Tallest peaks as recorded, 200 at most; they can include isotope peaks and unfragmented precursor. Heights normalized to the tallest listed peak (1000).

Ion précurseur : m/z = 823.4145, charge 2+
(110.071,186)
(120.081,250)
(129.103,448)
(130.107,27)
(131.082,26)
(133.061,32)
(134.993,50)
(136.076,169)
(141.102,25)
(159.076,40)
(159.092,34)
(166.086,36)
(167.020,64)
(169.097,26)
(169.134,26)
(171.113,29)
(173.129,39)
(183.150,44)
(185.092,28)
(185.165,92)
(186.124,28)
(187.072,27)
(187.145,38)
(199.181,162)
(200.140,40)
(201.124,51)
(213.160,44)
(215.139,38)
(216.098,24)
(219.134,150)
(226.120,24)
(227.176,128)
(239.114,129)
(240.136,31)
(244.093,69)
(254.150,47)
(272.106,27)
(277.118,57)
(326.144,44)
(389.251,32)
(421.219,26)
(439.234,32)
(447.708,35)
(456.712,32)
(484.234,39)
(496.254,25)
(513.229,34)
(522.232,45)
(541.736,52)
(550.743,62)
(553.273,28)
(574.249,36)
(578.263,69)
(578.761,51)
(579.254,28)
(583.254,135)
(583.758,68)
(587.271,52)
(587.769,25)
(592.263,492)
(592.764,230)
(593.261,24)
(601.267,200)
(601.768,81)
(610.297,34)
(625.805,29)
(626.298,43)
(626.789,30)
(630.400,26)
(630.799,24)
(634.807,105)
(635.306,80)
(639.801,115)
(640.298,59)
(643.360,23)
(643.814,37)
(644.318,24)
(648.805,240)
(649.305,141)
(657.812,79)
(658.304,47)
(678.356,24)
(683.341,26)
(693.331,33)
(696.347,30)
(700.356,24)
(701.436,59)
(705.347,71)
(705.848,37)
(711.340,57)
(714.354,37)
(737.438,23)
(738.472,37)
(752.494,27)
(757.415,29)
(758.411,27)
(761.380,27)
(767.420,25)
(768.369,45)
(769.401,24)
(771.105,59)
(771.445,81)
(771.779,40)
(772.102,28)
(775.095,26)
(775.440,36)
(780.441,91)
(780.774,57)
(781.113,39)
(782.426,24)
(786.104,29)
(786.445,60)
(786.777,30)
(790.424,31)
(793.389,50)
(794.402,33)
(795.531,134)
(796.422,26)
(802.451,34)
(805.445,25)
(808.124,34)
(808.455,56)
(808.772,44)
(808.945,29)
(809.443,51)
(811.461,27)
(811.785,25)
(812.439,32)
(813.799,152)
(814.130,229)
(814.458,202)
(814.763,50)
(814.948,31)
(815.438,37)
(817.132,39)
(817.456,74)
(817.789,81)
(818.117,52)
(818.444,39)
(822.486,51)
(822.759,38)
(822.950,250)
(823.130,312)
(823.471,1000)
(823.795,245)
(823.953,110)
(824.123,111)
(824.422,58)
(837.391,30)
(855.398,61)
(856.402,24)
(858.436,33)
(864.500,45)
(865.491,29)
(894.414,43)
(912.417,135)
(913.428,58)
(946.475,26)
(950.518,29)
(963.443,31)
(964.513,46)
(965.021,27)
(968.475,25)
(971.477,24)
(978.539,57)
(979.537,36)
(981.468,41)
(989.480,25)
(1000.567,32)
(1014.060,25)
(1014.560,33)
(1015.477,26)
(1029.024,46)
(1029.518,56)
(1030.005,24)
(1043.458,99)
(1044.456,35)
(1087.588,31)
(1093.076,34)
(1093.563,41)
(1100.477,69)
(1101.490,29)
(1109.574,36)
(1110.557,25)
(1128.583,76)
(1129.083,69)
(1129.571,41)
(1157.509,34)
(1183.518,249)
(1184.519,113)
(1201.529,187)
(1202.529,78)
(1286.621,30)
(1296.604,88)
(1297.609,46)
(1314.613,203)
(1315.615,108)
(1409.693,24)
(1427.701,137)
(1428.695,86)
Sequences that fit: {"THSLGGGTGSGMGTLLIS": "50%", "THSLGGGTGSGMGTLLLS": "50%"}
The I/L forms fit the peaks equally well.
Precursor neutral mass: 1644.814 Da
Identified fragments for the leading candidate: 592.263 b14-H2O^2; 1183.518 b14-H2O; 648.805 b15-H2O^2; 592.764 b14-H2O^2 isotope; 1314.613 b15; 601.267 b14^2; 1201.529 b14; 110.071 H immonium; 199.181 int(LL-CO); 219.134 y2; 649.305 b15-H2O^2 isotope; 1427.701 b16; 912.417 b11; 239.114 b2; 227.176 int(LL); 1184.519 b14-H2O isotope; 1315.615 b15 isotope; 1043.458 b12; 1296.604 b15-H2O; 1428.695 b16 isotope; 601.768 b14^2 isotope; 657.812 b15^2; 1202.529 b14 isotope; 705.347 b16-H2O^2; 1100.477 b13; 550.743 b13^2; 855.398 b10; 913.428 b11 isotope; 711.340 b8; 541.736 b13-H2O^2; 201.124 y2-H2O; 1297.609 b15-H2O isotope; 768.369 b9; 522.232 b12^2; 326.144 b3; 894.414 b11-H2O; 1093.563 y12; 159.076 int(GT); 187.145 int(TL-CO); 215.139 int(TL); 705.848 b16-H2O^2 isotope; 714.354 b16^2; 1044.456 b12 isotope; 447.708 b11-H2O^2; 610.297 b7; 513.229 b12-H2O^2; 693.331 b8-H2O; 456.712 b11^2; 439.234 b4; 1286.621 a15; 837.391 b10-H2O; 1101.490 b13 isotope; 171.113 int(LG); 553.273 b6; 421.219 b4-H2O; 131.082 int(GT-CO); 496.254 b5; 856.402 b10 isotope; 216.098 int(GGT); 1409.693 b16-H2O; 593.261 b14-H2O^2 2nd isotope

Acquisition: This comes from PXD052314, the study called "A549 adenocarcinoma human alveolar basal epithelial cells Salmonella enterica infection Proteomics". Organisms in this study: Escherichia coli and Homo sapiens. Recorded for this sample: strain: A549; material: cells. Protease: none. Run on Orbitrap Exploris 480, fragmented with HCD.